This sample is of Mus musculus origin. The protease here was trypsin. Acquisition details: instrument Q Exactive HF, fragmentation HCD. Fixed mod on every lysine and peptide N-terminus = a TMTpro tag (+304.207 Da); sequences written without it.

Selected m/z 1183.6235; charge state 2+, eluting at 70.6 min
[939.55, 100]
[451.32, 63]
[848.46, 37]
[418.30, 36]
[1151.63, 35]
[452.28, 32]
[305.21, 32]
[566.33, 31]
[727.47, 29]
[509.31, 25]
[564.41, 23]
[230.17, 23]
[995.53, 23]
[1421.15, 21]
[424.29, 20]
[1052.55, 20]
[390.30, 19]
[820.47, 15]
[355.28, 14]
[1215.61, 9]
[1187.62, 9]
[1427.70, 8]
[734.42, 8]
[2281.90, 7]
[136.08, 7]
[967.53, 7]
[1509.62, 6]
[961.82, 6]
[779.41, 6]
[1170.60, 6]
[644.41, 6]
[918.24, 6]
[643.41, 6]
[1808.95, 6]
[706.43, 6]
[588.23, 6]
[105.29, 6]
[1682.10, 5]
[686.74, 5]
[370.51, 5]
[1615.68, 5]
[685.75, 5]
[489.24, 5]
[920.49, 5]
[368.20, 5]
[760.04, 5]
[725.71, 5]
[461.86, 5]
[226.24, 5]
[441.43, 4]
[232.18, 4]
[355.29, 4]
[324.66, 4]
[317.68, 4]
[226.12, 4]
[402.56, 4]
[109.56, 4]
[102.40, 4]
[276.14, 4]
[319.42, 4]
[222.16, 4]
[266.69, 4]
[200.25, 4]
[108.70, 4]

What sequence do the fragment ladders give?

A precursor at m/z 1183.6235 with charge 2+ means a neutral mass of 2365.232 Da.

y ions, from the C-terminus, starting at water plus a proton (19.018):
y1 451.32: +432.30 = K(+304.21)
y2 564.41: +113.09 = L/I
y3 727.47: +163.06 = Y
y5 939.55: +212.08 = maybe D + P; order not shown
y7 1151.63: +212.08 = maybe D + P; order not shown
Remainder from the last y ion to MH+: 1214.61 = a gap of unknown composition

Here is the b series, read from the N-terminus and starting from a proton (1.007):
b1 452.28: +451.27 = F with the terminal +304.21
b2 509.31: +57.03 = G
b3 566.33: +57.02 = G
b5 734.42: +168.09 = maybe A + P; order not shown
b6 848.46: +114.04 = N
b7 995.53: +147.07 = F
b8 1052.55: +57.02 = G
b9 1215.61: +163.06 = Y
b11 1427.70: +212.09 = maybe D + P; order not shown

These steps get as far as FGG[168.09]NFGY[212.09][212.08]YLK, leaving the gaps open. L = Leu or Ile.

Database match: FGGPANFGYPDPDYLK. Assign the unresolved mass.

Gap 168.09 -> PA (168.090)
Gap 212.09 -> PD (212.080)
Gap 212.08 -> PD (212.080)
Its calculated mass is 2365.224 Da, and the precursor gives 2365.232.

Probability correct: 0.99
Peak assignments: imm. Y (136.08) | int GPA (226.12) | cleaved tag (305.21) | a1 (424.29) | y1 (451.32) | b1 (452.28) | int PDYL (489.24) | b2 (509.31) | y2 (564.41) | b3 (566.33) | int PDPDY (588.23) | a5 (706.43) | y3 (727.47) | b5 (734.42) | a6 (820.47) | b6 (848.46) | y5 (939.55) | a7 (967.53) | b7 (995.53) | b8 (1052.55) | y7 (1151.63) | a9 (1187.62) | b9 (1215.61) | b11 (1427.70)